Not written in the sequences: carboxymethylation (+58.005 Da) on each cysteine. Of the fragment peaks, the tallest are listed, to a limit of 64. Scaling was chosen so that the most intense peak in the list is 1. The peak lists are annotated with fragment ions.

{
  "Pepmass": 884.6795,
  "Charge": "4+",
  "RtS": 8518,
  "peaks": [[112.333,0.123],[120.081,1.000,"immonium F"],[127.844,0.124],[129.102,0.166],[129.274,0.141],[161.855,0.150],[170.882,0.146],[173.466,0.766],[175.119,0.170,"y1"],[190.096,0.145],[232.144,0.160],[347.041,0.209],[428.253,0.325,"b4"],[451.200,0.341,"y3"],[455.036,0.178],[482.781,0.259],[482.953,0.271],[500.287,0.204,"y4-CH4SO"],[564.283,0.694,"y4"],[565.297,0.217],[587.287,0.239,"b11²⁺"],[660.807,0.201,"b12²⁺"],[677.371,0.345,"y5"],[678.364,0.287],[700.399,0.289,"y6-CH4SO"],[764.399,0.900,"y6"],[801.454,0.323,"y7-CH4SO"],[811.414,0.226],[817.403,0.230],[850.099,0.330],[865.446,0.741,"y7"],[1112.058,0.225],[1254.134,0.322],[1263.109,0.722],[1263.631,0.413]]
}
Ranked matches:
1. KLADQCTGLQGFLVFHSFGGGTGSGFTSLLM[+15.9949]ER 90%
Calculated mass: 3534.6912 Da
Precursor mass error: -0.6 ppm
Share of listed intensity explained: 50%

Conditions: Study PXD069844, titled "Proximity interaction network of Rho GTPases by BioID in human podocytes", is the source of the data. Organism: Homo sapiens. Experimental condition: material: immortalized podocytes, streptavidin pulldown; treatment: BioID bait Cdc42; genotype: wild type. Digested with trypsin. The instrument used was Orbitrap Fusion.